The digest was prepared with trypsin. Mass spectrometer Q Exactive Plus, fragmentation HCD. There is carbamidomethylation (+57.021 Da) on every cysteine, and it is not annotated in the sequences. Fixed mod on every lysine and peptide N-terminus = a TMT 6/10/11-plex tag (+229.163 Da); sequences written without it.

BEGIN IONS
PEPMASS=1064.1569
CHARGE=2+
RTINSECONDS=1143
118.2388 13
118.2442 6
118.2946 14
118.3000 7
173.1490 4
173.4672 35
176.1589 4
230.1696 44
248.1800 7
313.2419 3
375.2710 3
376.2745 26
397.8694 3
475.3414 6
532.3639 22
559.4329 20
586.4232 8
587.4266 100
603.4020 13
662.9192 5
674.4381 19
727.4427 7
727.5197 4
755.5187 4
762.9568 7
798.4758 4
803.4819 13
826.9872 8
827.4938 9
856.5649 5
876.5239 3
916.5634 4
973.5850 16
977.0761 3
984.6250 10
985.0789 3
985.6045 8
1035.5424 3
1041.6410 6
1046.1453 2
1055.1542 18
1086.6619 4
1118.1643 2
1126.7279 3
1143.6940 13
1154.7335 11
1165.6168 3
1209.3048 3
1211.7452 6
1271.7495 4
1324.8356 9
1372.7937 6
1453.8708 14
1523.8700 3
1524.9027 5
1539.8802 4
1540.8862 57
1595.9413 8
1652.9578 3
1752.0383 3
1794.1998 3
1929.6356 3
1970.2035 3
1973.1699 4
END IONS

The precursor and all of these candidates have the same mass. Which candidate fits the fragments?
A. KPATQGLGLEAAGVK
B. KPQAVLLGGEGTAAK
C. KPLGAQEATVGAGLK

Answer: A

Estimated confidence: high, 99%
Marked peaks:
m/z 587.4266: b1
m/z 1540.8862: y14
m/z 230.1696: intact tag
m/z 376.2745: y1
m/z 532.3639: y3
m/z 559.4329: a1
m/z 674.4381: y5
m/z 1055.1542: precursor-H2O(2+)
m/z 973.5850: y8
m/z 1453.8708: b10
m/z 603.4020: y4
m/z 803.4819: y6
m/z 1143.6940: y10
m/z 1154.7335: b7
m/z 984.6250: b5
m/z 827.4938: b13(2+) M+1
m/z 1324.8356: b9
m/z 826.9872: b13(2+)
m/z 1595.9413: b12
m/z 727.4427: b10(2+)
m/z 762.9568: b11(2+)
m/z 1372.7937: y12
m/z 1041.6410: b6
m/z 475.3414: y2
m/z 1211.7452: b8
m/z 856.5649: b4
m/z 1524.9027: b11
m/z 662.9192: b9(2+)
m/z 916.5634: y7
m/z 798.4758: b12(2+)
m/z 1271.7495: y11
m/z 755.5187: b3
m/z 1086.6619: y9
m/z 727.5197: a3
m/z 876.5239: b14(2+)
m/z 1752.0383: b14
m/z 1652.9578: b13
m/z 1523.8700: y14-NH3
m/z 1126.7279: a7